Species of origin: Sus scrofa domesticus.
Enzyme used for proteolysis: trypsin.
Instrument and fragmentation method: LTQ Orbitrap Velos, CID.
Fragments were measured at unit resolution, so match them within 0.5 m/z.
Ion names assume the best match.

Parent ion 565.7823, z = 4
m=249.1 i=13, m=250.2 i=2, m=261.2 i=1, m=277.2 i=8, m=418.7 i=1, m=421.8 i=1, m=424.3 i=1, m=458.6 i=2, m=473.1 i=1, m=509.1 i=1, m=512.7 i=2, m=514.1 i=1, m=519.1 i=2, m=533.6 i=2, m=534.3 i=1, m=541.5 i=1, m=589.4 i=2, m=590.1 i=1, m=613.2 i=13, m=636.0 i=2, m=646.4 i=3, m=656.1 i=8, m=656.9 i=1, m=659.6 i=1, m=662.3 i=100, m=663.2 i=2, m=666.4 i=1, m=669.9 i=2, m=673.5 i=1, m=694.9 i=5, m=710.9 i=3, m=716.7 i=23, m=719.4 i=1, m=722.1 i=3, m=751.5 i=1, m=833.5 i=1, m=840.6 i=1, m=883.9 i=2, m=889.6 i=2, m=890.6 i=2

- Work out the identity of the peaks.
  y6 646.4
y8 +GW 889.6
y11^2+ +FPH 636.0
y13^2+ +TA 722.1
y16^3+ +GEH 589.4
y17^3+ +A 613.2
y18^3+ +F 662.3
y19^3+ +Y 716.7
b2 +IY 277.2
y18-18^3+ 656.1
a2 249.1

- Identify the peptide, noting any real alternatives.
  {"IYFAGEHTAFPHGWVETAVK": "fairly confident, 95%"}

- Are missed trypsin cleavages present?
  No missed sites.

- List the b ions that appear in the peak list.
  b2.

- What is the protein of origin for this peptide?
  Amine oxidase (IL4I1, A0A8D0TQD1), residues 490 to 509.